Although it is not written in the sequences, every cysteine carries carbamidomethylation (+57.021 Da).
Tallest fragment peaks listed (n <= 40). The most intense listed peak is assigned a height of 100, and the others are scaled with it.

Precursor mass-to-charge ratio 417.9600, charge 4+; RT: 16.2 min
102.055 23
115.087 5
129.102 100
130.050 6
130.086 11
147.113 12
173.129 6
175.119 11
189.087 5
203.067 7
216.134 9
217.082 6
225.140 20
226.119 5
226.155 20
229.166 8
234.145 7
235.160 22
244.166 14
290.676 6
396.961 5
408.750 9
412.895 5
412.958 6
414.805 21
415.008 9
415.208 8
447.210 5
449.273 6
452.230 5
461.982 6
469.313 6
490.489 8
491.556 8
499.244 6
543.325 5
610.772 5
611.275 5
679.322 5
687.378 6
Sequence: RKSLSDSESDDSKSK
Match confidence: 0.90
Mods: none
Formula: C65H113N21O30
Monoisotopic mass: 1667.7962 Da
Share of listed intensity explained: 48%
Observed mass: 1667.811 Da
Peak assignments: 102.055 [imm E], 129.102 [y1-H2O], 130.086 [y1-NH3], 147.113 [y1], 216.134 [y2-H2O], 225.140 [y4(2+)], 234.145 [y2], 449.273 [y4], 452.230 [b8(2+)], 610.772 [b11(2+)], 611.275 [b11(2+)+i], 679.322 [y6], 687.378 [b6]

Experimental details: Material from Homo sapiens was analysed. Sample details: strain: K562; material: nuclear fraction; extract: total protein; method: nanoLC-MS/MS Q Exactive Plus, data-dependent. Digest: trypsin. Spectra were acquired by HCD fragmentation.